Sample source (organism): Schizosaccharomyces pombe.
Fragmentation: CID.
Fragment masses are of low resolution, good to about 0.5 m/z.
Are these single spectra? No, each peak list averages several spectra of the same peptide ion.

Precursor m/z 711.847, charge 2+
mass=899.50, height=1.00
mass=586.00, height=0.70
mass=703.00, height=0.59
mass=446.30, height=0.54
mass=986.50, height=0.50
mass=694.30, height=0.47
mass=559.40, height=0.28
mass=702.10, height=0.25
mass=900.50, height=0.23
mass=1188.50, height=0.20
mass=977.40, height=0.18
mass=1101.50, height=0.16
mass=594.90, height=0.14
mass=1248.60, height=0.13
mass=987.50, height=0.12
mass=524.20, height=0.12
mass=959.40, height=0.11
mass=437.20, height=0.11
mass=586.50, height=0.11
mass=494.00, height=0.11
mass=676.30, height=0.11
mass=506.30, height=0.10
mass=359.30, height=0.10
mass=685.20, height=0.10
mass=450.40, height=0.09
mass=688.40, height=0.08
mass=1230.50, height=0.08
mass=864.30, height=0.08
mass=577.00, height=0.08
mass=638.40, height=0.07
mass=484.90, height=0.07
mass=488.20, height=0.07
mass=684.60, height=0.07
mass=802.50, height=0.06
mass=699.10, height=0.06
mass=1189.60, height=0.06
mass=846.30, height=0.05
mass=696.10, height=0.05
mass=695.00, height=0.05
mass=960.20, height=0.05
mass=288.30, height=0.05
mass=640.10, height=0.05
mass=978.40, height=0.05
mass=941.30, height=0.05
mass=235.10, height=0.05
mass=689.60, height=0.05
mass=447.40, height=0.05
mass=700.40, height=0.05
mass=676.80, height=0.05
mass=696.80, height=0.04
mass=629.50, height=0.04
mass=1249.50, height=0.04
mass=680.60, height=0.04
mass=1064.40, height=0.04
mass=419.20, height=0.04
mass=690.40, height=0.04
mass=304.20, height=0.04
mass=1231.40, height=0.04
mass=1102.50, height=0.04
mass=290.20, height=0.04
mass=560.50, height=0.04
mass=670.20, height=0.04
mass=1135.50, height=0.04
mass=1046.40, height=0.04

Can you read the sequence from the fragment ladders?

Since the precursor at m/z 711.847 has charge 2+, its neutral mass is 1421.679 Da.

y series, read from the C-terminus, beginning at water plus a proton (19.018):
y2 288.30: +269.28 = a gap consistent with L/I + R
y3 359.30: +71.00 = A
y4 446.30: +87.00 = S
y5 559.40: +113.10 = L/I
y6 688.40: +129.00 = E
y7 802.50: +114.10 = N
y8 899.50: +97.00 = P
y9 986.50: +87.00 = S
y10 1101.50: +115.00 = D
y11 1188.50: +87.00 = S
Taking the last y ion from MH+ leaves 234.19 = a stretch that the mass alone does not identify

Starting from a proton (1.007), the b series reads from the N-terminus:
b 235.10: +234.09 = a stretch that the mass alone does not identify
b 437.20: +202.10 = a gap consistent with A + M, or C + V, or D + S, or T + T
b 524.20: +87.00 = S
b 864.30: +340.10 = a stretch that the mass alone does not identify
b 977.40: +113.10 = L/I
b 1064.40: +87.00 = S
b 1135.50: +71.10 = A
b 1248.60: +113.10 = L/I
From: last b ion; to: whole peptide (MH+ - H2O); difference: 156.08 = R

Together the steps give <gap 234.09>SDSPNELSALR, with each open stretch written as its mass. L stands for leucine or isoleucine, which have the same mass.

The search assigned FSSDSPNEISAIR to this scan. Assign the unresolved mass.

- FS: calculated 234.100, observed 234.09
Peptide mass: 1421.679 Da (calculated).

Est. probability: 0.99
Ion assignments:
- b(2), 235.10
- y(2), 288.30
- b(3)-H2O, 304.20
- y(3), 359.30
- b(4)-H2O, 419.20
- b(4), 437.20
- y(4), 446.30
- y(4) iso1, 447.40
- y(8)^2, 450.40
- y(9)^2, 494.00
- b(5)-H2O, 506.30
- b(5), 524.20
- y(5), 559.40
- y(5) iso1, 560.50
- y(11)-H2O^2, 586.00
- y(11)^2, 594.90
- y(12)^2, 638.40
- y(6), 688.40
- y(6) iso1, 689.60
- precursor-H2O^2, 703.00
- y(7), 802.50
- b(8)-H2O, 846.30
- b(8), 864.30
- y(8), 899.50
- y(8) iso1, 900.50
- b(9)-H2O, 959.40
- b(9), 977.40
- b(9) iso1, 978.40
- y(9), 986.50
- y(9) iso1, 987.50
- b(10)-H2O, 1046.40
- b(10), 1064.40
- y(10), 1101.50
- y(10) iso1, 1102.50
- b(11), 1135.50
- y(11), 1188.50
- y(11) iso1, 1189.60
- b(12)-H2O, 1230.50
- b(12)-H2O iso1, 1231.40
- b(12), 1248.60
- b(12) iso1, 1249.50